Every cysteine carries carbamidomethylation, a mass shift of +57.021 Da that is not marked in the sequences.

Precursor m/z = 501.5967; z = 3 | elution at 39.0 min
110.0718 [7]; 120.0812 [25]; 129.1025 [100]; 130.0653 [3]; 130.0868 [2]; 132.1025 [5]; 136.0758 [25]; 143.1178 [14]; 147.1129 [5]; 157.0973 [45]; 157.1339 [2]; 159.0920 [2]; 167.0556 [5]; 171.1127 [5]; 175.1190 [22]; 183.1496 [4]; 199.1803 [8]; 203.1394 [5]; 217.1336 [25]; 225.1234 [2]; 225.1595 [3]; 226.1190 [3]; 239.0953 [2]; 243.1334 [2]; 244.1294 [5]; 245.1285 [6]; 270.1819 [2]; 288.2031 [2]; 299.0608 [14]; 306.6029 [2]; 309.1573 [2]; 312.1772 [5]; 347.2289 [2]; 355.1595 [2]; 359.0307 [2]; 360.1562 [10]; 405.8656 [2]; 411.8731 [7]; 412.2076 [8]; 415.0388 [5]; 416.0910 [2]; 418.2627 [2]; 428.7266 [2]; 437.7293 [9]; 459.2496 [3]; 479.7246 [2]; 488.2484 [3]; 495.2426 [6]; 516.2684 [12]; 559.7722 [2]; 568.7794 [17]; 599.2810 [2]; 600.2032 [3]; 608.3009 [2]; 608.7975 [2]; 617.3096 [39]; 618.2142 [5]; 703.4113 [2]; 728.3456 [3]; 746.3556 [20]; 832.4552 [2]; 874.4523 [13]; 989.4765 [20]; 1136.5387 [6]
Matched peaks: 175.12 y1, 312.18 y2, 459.25 y3, 516.27 y4, 617.31 y5, 309.16 y5²⁺, 746.36 y6, 874.45 y7, 437.73 y7²⁺, 989.48 y8, 495.24 y8²⁺, 1136.54 y9, 568.78 y9²⁺, 411.87 y10³⁺, 157.10 b1, 270.18 b2, 728.35 y6-H2O, 428.73 y7-H2O²⁺, 559.77 y9-H2O²⁺, 608.30 y10-H2O²⁺, 608.80 y10-NH3²⁺, 129.10 a1, 217.13 internal-PF-CO, 244.13 internal-DK, 245.13 internal-PF, 360.16 internal-PFD, 488.25 internal-PFDK, 110.07 Imm-H, 120.08 Imm-F, 412.21 y10³⁺+i
ID: [Carbamyl]-ILPFDKETGFHR
How sure: 99%
Theoretical neutral mass: 1501.7678 Da; Mass error: +0.3 ppm; Protein match: SRA stem-loop-interacting RNA-binding protein, mitochondrial (SLIRP, Q9GZT3); Neutral mass: 1501.768 Da

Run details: This sample is of Homo sapiens origin. The sample: material: lung tissue; clinical group: lung squamous cell carcinoma tumor; method: label-free LC-MS/MS, Q Exactive, basic reversed-phase fractionation; fraction: bRPLC fraction 02. Fragmentation: HCD.